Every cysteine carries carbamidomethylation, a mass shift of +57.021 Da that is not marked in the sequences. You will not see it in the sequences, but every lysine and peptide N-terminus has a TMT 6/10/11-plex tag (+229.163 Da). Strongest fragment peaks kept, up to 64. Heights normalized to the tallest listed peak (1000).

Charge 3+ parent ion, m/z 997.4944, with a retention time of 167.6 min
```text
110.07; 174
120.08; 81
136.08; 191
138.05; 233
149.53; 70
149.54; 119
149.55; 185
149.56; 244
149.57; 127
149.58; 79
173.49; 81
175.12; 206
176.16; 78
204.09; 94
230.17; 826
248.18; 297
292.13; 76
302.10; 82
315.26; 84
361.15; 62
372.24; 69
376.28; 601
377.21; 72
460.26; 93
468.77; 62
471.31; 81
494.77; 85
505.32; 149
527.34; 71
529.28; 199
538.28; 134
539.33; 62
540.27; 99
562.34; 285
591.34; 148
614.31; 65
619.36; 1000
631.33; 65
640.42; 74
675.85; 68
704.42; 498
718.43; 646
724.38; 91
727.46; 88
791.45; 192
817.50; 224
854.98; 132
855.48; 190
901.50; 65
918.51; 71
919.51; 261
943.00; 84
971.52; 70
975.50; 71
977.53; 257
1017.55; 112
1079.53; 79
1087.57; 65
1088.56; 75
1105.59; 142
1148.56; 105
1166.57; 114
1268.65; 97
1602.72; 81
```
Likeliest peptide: M[+15.9949]LTISQCSLADDAAYQCVVGGEK
Conf.: 99%
Mods: oxidation on M1
Elemental formula: C120[13C]8H210N30[15N]2O43S3
Monoisotopic mass: 2989.4601 Da
Mass error: +0.4 ppm
Matched intensity: 61%
Measured neutral mass: 2989.461 Da
Residues whose order the peaks leave open: L2-T3, L9-A14
Peak identities:
```text
110.07; 174 <none>
120.08; 81 <none>
136.08; 191 <imm(Y)>
138.05; 233 <none>
149.53; 70 <none>
149.54; 119 <none>
149.55; 185 <none>
149.56; 244 <none>
149.57; 127 <none>
149.58; 79 <none>
173.49; 81 <none>
175.12; 206 <none>
176.16; 78 <none>
204.09; 94 <none>
230.17; 826 <whole tag>
248.18; 297 <none>
292.13; 76 <internal YQ>
302.10; 82 <internal ADD>
315.26; 84 <none>
361.15; 62 <none>
372.24; 69 <none>
376.28; 601 <y1>
377.21; 72 <b1>
460.26; 93 <none>
468.77; 62 <none>
471.31; 81 <none>
494.77; 85 <none>
505.32; 149 <y2>
527.34; 71 <b3-CH4SO>
529.28; 199 <none>
538.28; 134 <none>
539.33; 62 <none>
540.27; 99 <none>
562.34; 285 <y3>
591.34; 148 <b3>
614.31; 65 <none>
619.36; 1000 <y4>
631.33; 65 <none>
640.42; 74 <b4-CH4SO>
675.85; 68 <none>
704.42; 498 <b4>
718.43; 646 <y5>
724.38; 91 <none>
727.46; 88 <b5-CH4SO>
791.45; 192 <b5>
817.50; 224 <y6>
854.98; 132 <none>
855.48; 190 <none>
901.50; 65 <b6-H2O>
918.51; 71 <none>
919.51; 261 <b6>
943.00; 84 <none>
971.52; 70 <none>
975.50; 71 <none>
977.53; 257 <y7>
1017.55; 112 <none>
1079.53; 79 <b7>
1087.57; 65 <y8-H2O>
1088.56; 75 <y8-NH3>
1105.59; 142 <y8>
1148.56; 105 <b8-H2O>
1166.57; 114 <b8>
1268.65; 97 <y9>
1602.72; 81 <none>
```

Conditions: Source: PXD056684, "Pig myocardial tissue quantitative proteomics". The sample was taken from Sus scrofa domesticus. Recorded for this sample: strain: Large White; material: myocardial tissue. Proteins were subjected to digestion with trypsin. For these measurements the instrument was Orbitrap Fusion and fragmentation was done by HCD.